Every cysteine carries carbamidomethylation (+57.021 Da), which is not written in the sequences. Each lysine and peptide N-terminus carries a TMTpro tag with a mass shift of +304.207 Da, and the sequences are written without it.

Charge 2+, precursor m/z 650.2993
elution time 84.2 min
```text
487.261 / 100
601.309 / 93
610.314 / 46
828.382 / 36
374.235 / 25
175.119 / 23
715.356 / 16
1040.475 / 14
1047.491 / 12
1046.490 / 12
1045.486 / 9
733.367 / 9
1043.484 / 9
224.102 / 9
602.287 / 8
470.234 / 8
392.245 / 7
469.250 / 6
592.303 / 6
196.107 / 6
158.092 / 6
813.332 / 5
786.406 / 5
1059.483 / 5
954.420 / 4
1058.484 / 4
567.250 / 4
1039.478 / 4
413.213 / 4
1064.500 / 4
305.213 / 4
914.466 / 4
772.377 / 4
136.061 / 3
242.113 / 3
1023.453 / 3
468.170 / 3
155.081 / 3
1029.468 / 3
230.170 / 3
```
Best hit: S[+79.9663]PEDGPSAR, 0.99
Chemical formula: C44[13C]7H84N13[15N]2O22P | Precursor error: +0.9 ppm | Matched intensity: 61% | Bonds covered: 4 of 8 | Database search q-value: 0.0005 | Protein: Arf-GAP with SH3 domain, ANK repeat and PH domain-containing protein 3 (ASAP3, Q8TDY4) | Location: 862-870 | Protein's organism: Homo sapiens | Order not shown by the fragments: P2-E3, G5-A8
Annotated peaks:
```text
487.261 / 100 y5
601.309 / 93 prec-H3PO4^2
610.314 / 46 n/a
828.382 / 36 y8
374.235 / 25 n/a
175.119 / 23 y1
715.356 / 16 b4-H3PO4
1040.475 / 14 n/a
1047.491 / 12 n/a
1046.490 / 12 n/a
1045.486 / 9 n/a
733.367 / 9 n/a
1043.484 / 9 n/a
224.102 / 9 internal-GPS-H2O
602.287 / 8 y6
470.234 / 8 y5-NH3
392.245 / 7 n/a
469.250 / 6 y5-H2O
592.303 / 6 n/a
196.107 / 6 n/a
158.092 / 6 y1-NH3
813.332 / 5 b4
786.406 / 5 n/a
1059.483 / 5 n/a
954.420 / 4 n/a
1058.484 / 4 n/a
567.250 / 4 n/a
1039.478 / 4 n/a
413.213 / 4 y4-NH3
1064.500 / 4 n/a
305.213 / 4 cleaved tag
914.466 / 4 n/a
772.377 / 4 b5-H3PO4
136.061 / 3 n/a
242.113 / 3 internal-GPS
1023.453 / 3 n/a
468.170 / 3 n/a
155.081 / 3 internal-GP
1029.468 / 3 n/a
230.170 / 3 n/a
```

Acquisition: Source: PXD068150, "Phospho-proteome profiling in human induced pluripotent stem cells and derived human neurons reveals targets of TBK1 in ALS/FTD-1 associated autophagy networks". Taxonomy: Homo sapiens. Conditions of this sample: method: TMTpro 18-plex, Orbitrap HCD MS2. Peptides were generated by digestion with trypsin. Fragmentation mode: HCD.